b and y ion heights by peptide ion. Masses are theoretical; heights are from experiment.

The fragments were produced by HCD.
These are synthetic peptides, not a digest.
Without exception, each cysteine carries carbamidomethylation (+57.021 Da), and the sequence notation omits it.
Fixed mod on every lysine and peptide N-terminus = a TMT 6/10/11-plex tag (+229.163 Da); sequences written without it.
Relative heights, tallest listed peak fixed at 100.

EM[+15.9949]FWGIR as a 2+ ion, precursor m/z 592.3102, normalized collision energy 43
175.119:100 <y1>
288.203:7 <y2>
345.224:13 <y3>
359.213:52 <b1>
506.248:8 <b2>
531.304:8 <y4>
653.317:4 <b3>
678.372:10 <y5>
896.417:2 <b5>

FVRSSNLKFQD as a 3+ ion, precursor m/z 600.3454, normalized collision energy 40
134.045:23 <y1>
262.103:56 <y2>
316.708:77 <b3^2+>
377.239:100 <b1>
409.172:25 <y3>
460.761:49 <b6^2+>
476.307:97 <b2>
517.303:39 <b7^2+>
695.932:30 <b8^2+>
711.899:30 <y10^2+>
766.430:87 <y4>
806.472:44 <b5>
879.514:36 <y5>
920.515:30 <b6>
1033.599:54 <b7>
1167.621:21 <y8>

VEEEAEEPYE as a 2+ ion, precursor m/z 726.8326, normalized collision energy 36
148.060:11 <y1>
311.124:66 <y2>
329.239:18 <b1>
408.177:71 <y3>
458.281:20 <b2>
587.324:26 <b3>
716.366:68 <b4>
787.404:63 <b5>
916.446:100 <b6>
1045.489:90 <b7>

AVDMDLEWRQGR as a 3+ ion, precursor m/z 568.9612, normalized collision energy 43
175.119:31 <y1>
232.140:16 <y2>
258.654:5 <y4^2+>
301.207:40 <b1>
351.693:54 <y5^2+>
360.199:30 <y3>
400.276:27 <b2>
416.215:4 <y6^2+>
472.757:51 <y7^2+>
515.303:100 <b3>
516.300:36 <y4>
530.270:2 <y8^2+>
595.790:14 <y9^2+>
646.343:18 <b4>
702.379:4 <y5>
702.838:2 <y11^2+>
761.370:71 <b5>
831.422:2 <y6>
874.454:5 <b6>
1003.497:3 <b7>

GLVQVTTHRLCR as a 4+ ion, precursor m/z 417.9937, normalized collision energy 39
175.119:12 <y1>
287.192:37 <b1>
302.671:2 <y4^2+>
335.150:4 <y2>
371.200:10 <y5^2+>
400.276:100 <b2>
421.724:11 <y6^2+>
448.234:9 <y3>
472.248:33 <y7^2+>
499.344:36 <b3>
521.782:25 <y8^2+>
585.812:8 <y9^2+>
627.403:10 <b4>

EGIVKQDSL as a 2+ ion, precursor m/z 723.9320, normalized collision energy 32
359.213:13 <b1>
416.234:4 <b2>
493.326:8 <b5^2+>
529.318:8 <b3>
557.355:9 <b6^2+>
614.869:100 <b7^2+>
628.387:6 <b4>
658.385:11 <b8^2+>
819.477:4 <y5>
918.546:4 <y6>
1088.651:5 <y8>

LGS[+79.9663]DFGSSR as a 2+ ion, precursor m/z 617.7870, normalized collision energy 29
175.119:29 <y1>
262.151:7 <y2>
343.254:17 <b1>
349.183:4 <y3>
400.276:7 <b2>
406.204:11 <y4>
553.273:100 <y5>
668.300:20 <y6>
682.301:26 <b4>
829.369:4 <b5>
886.391:4 <b6>

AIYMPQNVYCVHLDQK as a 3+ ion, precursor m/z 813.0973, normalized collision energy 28
435.256:67 <y5^2+>
504.334:67 <y2>
619.361:100 <y3>
708.395:100 <b4>
732.445:67 <y4>
853.423:33 <b12^2+>
865.448:33 <y12^2+>
869.504:67 <y5>

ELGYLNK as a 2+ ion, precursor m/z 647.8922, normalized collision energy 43
359.213:100 <b1>
376.276:34 <y1>
472.297:26 <b2>
490.319:32 <y2>
529.318:46 <b3>
603.403:16 <y3>
692.382:30 <b4>
766.466:5 <y4>
805.466:9 <b5>
823.488:12 <y5>
919.509:5 <b6>
936.572:9 <y6>

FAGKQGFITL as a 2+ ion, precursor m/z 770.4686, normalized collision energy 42
132.102:7 <y1>
233.150:18 <y2>
377.239:95 <b1>
448.276:48 <b2>
495.810:37 <b5^2+>
505.297:25 <b3>
524.321:100 <b6^2+>
597.855:79 <b7^2+>
654.397:11 <b8^2+>
704.921:4 <b9^2+>
990.614:3 <b5>
1035.640:2 <y7>
1047.635:5 <b6>
1092.661:5 <y8>
1163.699:6 <y9>
1194.703:3 <b7>